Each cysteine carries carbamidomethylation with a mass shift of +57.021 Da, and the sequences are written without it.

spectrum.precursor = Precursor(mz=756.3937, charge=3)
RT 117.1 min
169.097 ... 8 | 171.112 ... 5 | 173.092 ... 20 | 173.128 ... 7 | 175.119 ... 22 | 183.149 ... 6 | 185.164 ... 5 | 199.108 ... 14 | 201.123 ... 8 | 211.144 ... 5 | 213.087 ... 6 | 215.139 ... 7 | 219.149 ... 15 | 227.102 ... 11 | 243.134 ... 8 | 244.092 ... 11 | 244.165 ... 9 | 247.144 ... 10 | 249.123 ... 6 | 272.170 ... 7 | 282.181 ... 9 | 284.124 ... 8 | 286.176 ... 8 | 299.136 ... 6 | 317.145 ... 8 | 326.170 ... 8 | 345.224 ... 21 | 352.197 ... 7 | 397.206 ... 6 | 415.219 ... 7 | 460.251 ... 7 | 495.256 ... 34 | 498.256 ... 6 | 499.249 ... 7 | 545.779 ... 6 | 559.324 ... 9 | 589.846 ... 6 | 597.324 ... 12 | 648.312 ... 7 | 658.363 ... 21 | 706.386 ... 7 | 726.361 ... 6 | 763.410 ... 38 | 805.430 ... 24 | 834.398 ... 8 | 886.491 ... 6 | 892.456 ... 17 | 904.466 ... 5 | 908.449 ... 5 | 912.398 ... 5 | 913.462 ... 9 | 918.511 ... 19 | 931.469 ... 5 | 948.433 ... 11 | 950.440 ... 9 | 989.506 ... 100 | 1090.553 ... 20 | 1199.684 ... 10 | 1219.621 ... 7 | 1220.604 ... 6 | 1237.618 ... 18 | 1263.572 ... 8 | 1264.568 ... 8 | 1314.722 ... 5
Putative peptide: TAIETVSTGAVFTPEGFVDVAR
Estimated probability: 90%
Modifications: none
Elemental formula: C101H159N25O34
Monoisotopic mass: 2266.1481 Da
Intensity explained: 62%
Backbone bonds with an ion: 14 of 21
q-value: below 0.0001
From protein: DNA-binding response regulator, LuxR family (SPO1507, Q5LTA7)
Location: 125-146
Species: Ruegeria pomeroyi
Peak annotations: 175.119 (y1), 345.224 (y3), 460.251 (y4), 559.324 (y5), 706.386 (y6), 763.410 (y7), 892.456 (y8), 989.506 (y9), 495.256 (y9²⁺), 1090.553 (y10), 545.779 (y10²⁺), 1237.618 (y11), 173.092 (b2), 286.176 (b3), 415.219 (b4), 931.469 (b10), 1219.621 (y11-H2O), 1220.604 (y11-NH3), 397.206 (b4-H2O), 498.256 (b5-H2O), 597.324 (b6-H2O), 913.462 (b10-H2O), 171.112 (internal AV), 173.128 (internal TV-CO), 199.108 (internal TP), 201.123 (internal TV), 215.139 (internal IE-CO), 227.102 (internal PE), 243.134 (internal IE), 249.123 (internal FT), 284.124 (internal PEG), 317.145 (internal STGA)
Probably co-isolated: VFDSLNWVENMR/2 at m/z 755.36, with 247.144 (b2), 648.312 (y5), 834.398 (y6), 948.433 (y7), 1263.572 (y10)

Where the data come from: Organisms in this study: Alteromonas macleodii and Ruegeria pomeroyi DSS-3. Recorded for this sample: strain: DSS-3; material: cells; medium: acetate. Digested with trypsin. MS used: Orbitrap Fusion.